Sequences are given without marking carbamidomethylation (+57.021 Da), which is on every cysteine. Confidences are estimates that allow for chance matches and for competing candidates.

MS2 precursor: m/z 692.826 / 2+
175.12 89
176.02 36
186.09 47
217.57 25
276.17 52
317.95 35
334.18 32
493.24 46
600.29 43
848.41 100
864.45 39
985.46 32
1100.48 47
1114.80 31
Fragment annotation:
y1: 175.12
b2: 186.09
y2: 276.17
y9(2+): 493.24
y11(2+): 600.29
y8: 848.41
y9: 985.46
y10: 1100.48
Proposed sequence: NAVDHGIESGETR
Match confidence: secure, 99%
Cleavages seen: 6 of 12; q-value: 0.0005; Order not fixed by the main ion series: N1-A2, G6-E11

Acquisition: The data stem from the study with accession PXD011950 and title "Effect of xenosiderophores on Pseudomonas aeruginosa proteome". The origin of the sample is Pseudomonas aeruginosa PAO1. For digestion, trypsin was used. Run on Q Exactive.